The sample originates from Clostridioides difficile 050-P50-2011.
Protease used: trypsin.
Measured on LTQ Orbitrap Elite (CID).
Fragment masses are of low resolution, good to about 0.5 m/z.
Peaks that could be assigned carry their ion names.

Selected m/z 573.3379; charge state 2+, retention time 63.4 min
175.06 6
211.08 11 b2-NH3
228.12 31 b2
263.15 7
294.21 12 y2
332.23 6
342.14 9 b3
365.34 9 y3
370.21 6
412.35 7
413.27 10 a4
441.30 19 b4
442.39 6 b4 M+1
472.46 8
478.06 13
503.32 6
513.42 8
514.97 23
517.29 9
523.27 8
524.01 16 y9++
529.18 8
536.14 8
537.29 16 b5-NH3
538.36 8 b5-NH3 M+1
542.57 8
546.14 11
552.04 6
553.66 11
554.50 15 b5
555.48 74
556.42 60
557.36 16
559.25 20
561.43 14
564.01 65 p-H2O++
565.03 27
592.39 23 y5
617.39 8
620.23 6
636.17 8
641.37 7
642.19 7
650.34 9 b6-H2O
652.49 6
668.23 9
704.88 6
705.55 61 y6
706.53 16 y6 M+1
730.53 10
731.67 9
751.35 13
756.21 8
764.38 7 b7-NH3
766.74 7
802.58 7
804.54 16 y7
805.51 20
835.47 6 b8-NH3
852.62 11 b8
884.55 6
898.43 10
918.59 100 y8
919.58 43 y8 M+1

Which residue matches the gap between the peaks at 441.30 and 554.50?
The separation is 113.20, consistent with leucine or isoleucine (L/I) at residue mass 113.08.

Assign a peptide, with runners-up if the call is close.
VQNVLNLAFK [99%]

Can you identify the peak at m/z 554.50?
m/z 554.50 corresponds to b5, i.e. the first 5 residues (VQNVL), charge 1+.

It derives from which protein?
C40 family peptidase (KRM00_001691, A0AAN5VLE9), residues 114 to 123; it is shared, with other genes numbering 4.

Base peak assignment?
The m/z 918.59 peak is y8, meaning the last 8 residues (NVLNLAFK), charge 1+.